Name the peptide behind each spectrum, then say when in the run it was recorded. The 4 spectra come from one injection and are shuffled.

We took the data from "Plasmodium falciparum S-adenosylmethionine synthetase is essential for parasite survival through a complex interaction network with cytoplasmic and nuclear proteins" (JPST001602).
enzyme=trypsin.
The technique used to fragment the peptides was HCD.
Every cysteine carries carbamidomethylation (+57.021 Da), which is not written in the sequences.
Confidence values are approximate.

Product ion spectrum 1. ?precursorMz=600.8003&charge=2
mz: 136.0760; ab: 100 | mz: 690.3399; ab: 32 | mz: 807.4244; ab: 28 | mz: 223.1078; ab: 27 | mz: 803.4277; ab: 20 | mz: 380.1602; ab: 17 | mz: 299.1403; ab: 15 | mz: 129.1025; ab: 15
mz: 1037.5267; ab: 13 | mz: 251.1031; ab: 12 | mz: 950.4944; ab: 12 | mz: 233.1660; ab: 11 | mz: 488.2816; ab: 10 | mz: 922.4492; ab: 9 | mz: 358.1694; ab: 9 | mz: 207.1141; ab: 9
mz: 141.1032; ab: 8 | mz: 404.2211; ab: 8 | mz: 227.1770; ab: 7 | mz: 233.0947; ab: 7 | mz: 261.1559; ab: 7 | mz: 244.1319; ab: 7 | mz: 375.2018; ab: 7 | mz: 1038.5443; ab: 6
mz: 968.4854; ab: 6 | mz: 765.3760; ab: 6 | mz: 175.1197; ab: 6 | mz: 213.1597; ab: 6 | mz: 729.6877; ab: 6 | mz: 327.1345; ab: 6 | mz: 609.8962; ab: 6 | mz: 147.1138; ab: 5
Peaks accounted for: 129.1025 [y1-H2O] | 136.0760 [Y immonium] | 147.1138 [y1] | 223.1078 [a2] | 233.0947 [b2-H2O] | 244.1319 [y2-NH3] | 251.1031 [b2] | 261.1559 [y2] | 358.1694 [y3-NH3] | 375.2018 [y3] | 380.1602 [b3-H2O] | 488.2816 [y4] | 690.3399 [y6] | 803.4277 [y7] | 950.4944 [y8] | 1037.5267 [y9]
Assignment: YSFLSDLNNK
Conf.: near certain
Also possible: none in contention
RT (min): 29.9

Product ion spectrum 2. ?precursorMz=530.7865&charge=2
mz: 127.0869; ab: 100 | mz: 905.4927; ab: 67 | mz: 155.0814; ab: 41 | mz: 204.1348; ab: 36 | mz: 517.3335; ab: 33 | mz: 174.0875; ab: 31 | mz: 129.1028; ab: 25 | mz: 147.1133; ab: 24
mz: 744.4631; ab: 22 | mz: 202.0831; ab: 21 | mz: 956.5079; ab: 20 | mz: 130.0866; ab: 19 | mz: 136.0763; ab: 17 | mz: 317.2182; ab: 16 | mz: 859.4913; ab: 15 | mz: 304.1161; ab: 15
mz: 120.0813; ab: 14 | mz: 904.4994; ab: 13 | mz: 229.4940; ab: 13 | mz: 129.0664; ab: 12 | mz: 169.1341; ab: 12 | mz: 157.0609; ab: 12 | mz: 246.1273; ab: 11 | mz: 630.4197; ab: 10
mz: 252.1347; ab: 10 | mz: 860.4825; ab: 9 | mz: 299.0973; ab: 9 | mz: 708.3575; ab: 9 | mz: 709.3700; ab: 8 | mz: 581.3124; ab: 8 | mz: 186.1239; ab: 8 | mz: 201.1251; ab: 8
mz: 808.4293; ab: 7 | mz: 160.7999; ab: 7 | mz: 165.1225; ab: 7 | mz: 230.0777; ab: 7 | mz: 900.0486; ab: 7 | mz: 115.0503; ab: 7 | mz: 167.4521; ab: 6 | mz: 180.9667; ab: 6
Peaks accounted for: 129.1028 [y1-H2O] | 130.0866 [y1-NH3] | 147.1133 [y1] | 174.0875 [a2] | 186.1239 [y2-H2O] | 202.0831 [b2] | 204.1348 [y2] | 299.0973 [b3-H2O] | 317.2182 [y3] | 517.3335 [y5] | 630.4197 [y6] | 744.4631 [y7] | 859.4913 [y8]
Assignment: NSDNISLLGK
Conf.: near certain
Also possible: none in contention
RT (min): 25.2

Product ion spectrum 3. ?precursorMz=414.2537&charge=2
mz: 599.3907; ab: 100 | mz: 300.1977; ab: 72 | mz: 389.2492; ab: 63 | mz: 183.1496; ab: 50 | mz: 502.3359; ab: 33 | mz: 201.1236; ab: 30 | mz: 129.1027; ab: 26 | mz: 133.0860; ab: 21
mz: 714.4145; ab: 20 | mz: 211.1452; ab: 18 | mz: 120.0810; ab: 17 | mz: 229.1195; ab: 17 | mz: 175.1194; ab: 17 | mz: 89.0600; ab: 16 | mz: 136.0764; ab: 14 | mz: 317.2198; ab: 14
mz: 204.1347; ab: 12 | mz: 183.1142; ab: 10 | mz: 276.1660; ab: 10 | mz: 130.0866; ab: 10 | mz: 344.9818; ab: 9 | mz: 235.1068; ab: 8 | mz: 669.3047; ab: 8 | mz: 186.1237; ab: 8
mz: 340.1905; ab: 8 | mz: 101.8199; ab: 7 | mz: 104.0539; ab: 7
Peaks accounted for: 175.1194 [y1] | 183.1496 [int PI-CO] | 201.1236 [a2] | 211.1452 [int PI] | 229.1195 [b2] | 276.1660 [y2] | 300.1977 [y5++] | 389.2492 [y3] | 502.3359 [y4] | 599.3907 [y5] | 714.4145 [y6]
Assignment: IDPILTR
Conf.: very likely
Also possible: LDPLLTR (long shot)
Mass alone cannot separate the I and L versions.
RT (min): 24.4

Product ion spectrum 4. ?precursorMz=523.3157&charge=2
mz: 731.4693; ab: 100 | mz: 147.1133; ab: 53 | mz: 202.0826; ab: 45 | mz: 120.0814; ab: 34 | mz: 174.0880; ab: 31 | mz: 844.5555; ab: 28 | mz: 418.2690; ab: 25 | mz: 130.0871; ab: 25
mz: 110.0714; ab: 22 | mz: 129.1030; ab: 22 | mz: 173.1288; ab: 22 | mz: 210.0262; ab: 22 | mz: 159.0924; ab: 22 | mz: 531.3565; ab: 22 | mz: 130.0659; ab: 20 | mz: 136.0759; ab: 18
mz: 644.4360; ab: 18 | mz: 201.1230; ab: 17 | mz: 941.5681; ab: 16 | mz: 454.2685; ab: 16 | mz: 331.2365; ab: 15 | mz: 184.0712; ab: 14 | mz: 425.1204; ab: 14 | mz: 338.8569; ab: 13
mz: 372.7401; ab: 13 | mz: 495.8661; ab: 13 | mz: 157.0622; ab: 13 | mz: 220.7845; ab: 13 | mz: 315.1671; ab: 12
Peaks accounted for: 129.1030 [y1-H2O] | 130.0871 [y1-NH3] | 147.1133 [y1] | 173.1288 [int SL-CO] | 174.0880 [a2] | 184.0712 [b2-H2O] | 201.1230 [int SL] | 202.0826 [b2] | 315.1671 [b3] | 331.2365 [y3] | 418.2690 [y4] | 531.3565 [y5] | 644.4360 [y6] | 731.4693 [y7] | 844.5555 [y8]
Assignment: NSLSLLSALK
Conf.: near certain
Also possible: none in contention
RT (min): 35.5